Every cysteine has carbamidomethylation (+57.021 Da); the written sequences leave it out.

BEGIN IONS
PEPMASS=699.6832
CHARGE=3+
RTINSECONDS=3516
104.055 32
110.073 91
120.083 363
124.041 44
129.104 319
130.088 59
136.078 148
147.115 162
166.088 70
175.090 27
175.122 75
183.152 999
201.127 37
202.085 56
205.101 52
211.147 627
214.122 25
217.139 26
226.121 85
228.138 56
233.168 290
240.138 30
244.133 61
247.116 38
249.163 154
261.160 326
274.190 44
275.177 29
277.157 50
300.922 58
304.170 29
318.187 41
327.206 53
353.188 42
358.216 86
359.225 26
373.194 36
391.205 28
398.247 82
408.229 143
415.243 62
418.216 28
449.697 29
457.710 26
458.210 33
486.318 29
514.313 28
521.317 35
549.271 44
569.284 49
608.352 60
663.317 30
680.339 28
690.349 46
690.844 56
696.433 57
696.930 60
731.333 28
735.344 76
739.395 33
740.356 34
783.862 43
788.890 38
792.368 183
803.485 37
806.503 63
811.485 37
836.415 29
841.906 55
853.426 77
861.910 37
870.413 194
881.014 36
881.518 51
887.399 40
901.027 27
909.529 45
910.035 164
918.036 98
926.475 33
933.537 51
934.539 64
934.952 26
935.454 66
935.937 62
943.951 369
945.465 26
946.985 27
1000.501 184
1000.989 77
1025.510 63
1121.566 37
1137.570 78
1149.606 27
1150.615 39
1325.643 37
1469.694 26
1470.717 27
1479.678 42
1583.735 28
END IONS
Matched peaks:
* 104.06 = imm. M
* 110.07 = imm. H
* 120.08 = imm. F
* 129.10 = y1-H2O
* 130.09 = y1-NH3
* 147.12 = y1
* 183.15 = a2
* 201.13 = SL internal
* 202.09 = GSG internal
* 205.10 = FG internal
* 211.15 = b2
* 214.12 = VN internal
* 244.13 = y2-NH3
* 261.16 = y2
* 304.17 = FGV internal
* 318.19 = LFG internal
* 358.22 = b3
* 391.21 = y3-NH3
* 408.23 = y3
* 415.24 = b4
* 418.22 = y7-H2O²⁺
* 486.32 = a5
* 514.31 = b5
* 521.32 = y4
* 549.27 = b11²⁺
* 569.28 = y9²⁺
* 608.35 = y5
* 663.32 = y11²⁺
* 735.34 = y13²⁺
* 739.40 = y6
* 783.86 = y14-NH3²⁺
* 792.37 = y14²⁺
* 836.42 = y7-NH3
* 841.91 = y15²⁺
* 853.43 = y7
* 861.91 = y16-NH3²⁺
* 870.41 = y16²⁺
* 934.95 = y17-H2O²⁺
* 943.95 = y17²⁺
* 1000.50 = y8
* 1137.57 = y9
* 1325.64 = y11
* 1469.69 = y13
* 1583.74 = y14
Likeliest peptide: PLFGVNGSGMHFNMSLFNK, 0.99
Elemental formula: C95H141N25O25S2
Calculated mass: 2095.9972 Da
Protein: Glutamine synthetase (glnA, A0AAW9JX88)
Position in protein: 235-253
Precursor neutral mass: 2096.028 Da
Order not fixed by the main ion series: P1-L2, G7-S8, G9-M10

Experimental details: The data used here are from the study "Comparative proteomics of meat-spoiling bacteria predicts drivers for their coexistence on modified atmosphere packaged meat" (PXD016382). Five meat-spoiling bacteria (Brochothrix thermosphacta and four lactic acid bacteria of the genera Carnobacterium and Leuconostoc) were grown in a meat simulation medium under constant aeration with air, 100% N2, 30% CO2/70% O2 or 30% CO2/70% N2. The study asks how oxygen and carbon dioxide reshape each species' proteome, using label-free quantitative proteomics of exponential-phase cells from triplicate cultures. Sample details: material: bacterial cells; medium: meat simulation medium; time: exponential growth phase. Digest: trypsin. Instrument and fragmentation method: Q Exactive HF-X, HCD.